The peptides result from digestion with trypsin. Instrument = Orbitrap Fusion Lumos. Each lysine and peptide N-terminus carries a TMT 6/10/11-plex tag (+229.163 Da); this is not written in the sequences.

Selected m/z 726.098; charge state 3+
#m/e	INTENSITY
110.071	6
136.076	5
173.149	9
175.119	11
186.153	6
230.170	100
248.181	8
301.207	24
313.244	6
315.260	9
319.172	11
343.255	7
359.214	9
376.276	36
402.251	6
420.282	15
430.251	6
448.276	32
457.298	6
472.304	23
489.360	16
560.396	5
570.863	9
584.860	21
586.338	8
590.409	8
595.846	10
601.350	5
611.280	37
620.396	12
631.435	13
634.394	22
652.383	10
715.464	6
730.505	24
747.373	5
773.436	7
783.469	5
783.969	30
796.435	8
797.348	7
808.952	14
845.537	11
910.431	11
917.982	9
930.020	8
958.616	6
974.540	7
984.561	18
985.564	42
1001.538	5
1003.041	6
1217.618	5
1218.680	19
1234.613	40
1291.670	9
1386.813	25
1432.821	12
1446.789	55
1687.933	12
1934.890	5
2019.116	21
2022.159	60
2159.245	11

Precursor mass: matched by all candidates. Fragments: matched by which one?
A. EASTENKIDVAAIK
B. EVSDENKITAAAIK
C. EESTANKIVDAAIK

Choice A, EASTENKIDVAAIK. b and y ions matched in the spectrum: 16 for A, 8 for B and 13 for C.

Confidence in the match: almost certain, 99%
Marked peaks: 230.17 tag ion, 359.21 b1+, 376.28 y1+, 402.25 a2+, 430.25 b2+, 489.36 y2+, 560.40 y3+, 601.35 internal-ENK, 631.44 y4+, 715.46 y9++, 730.51 y5+, 747.37 b5+, 773.44 b10++, 808.95 b11++, 845.54 y6+, 958.62 y7+, 1218.68 b7+, 1446.79 b9+, 1687.93 b12+